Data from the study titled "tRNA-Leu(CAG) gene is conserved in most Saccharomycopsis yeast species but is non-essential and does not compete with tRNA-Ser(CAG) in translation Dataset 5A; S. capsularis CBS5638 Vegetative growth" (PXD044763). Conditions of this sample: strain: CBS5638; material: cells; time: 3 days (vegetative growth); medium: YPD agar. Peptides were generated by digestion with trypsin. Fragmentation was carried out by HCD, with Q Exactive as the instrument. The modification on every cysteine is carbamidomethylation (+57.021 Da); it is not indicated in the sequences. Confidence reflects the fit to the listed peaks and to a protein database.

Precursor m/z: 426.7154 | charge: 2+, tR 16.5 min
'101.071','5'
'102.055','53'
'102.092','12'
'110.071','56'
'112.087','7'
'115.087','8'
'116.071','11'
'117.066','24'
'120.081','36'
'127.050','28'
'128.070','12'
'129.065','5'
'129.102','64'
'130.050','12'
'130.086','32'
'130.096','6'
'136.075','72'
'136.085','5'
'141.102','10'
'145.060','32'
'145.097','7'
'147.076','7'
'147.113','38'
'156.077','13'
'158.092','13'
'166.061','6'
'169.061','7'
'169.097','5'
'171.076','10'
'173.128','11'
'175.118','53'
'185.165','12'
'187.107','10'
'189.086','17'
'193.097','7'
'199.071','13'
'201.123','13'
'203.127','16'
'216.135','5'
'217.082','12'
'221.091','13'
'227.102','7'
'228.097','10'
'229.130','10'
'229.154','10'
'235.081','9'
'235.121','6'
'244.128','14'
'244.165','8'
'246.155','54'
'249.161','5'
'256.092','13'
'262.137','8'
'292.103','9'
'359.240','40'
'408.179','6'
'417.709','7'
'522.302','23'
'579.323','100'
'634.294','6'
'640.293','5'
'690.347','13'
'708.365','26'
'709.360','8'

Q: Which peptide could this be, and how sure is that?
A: GSEGYLAR
Conf.: confident
Alternative assignments: none

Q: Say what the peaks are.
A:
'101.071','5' unassigned
'102.055','53' immonium E
'102.092','12' unassigned
'110.071','56' unassigned
'112.087','7' immonium R-NH3
'115.087','8' unassigned
'116.071','11' unassigned
'117.066','24' a2+
'120.081','36' unassigned
'127.050','28' b2-H2O+
'128.070','12' unassigned
'129.065','5' unassigned
'129.102','64' unassigned
'130.050','12' unassigned
'130.086','32' unassigned
'130.096','6' unassigned
'136.075','72' immonium Y
'136.085','5' unassigned
'141.102','10' unassigned
'145.060','32' b2+
'145.097','7' unassigned
'147.076','7' unassigned
'147.113','38' unassigned
'156.077','13' unassigned
'158.092','13' y1-NH3+
'166.061','6' unassigned
'169.061','7' unassigned
'169.097','5' unassigned
'171.076','10' unassigned
'173.128','11' unassigned
'175.118','53' y1+
'185.165','12' unassigned
'187.107','10' unassigned
'189.086','17' internal SE-CO
'193.097','7' internal GY-CO
'199.071','13' internal SE-H2O
'201.123','13' unassigned
'203.127','16' unassigned
'216.135','5' unassigned
'217.082','12' internal SE
'221.091','13' internal GY
'227.102','7' unassigned
'228.097','10' unassigned
'229.130','10' y2-NH3+
'229.154','10' unassigned
'235.081','9' unassigned
'235.121','6' unassigned
'244.128','14' unassigned
'244.165','8' unassigned
'246.155','54' y2+
'249.161','5' unassigned
'256.092','13' b3-H2O+
'262.137','8' unassigned
'292.103','9' unassigned
'359.240','40' y3+
'408.179','6' unassigned
'417.709','7' parent-H2O++
'522.302','23' y4+
'579.323','100' y5+
'634.294','6' unassigned
'640.293','5' unassigned
'690.347','13' unassigned
'708.365','26' y6+
'709.360','8' unassigned

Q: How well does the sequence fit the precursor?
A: +2.9 ppm, based on a calculated m/z of 426.7141.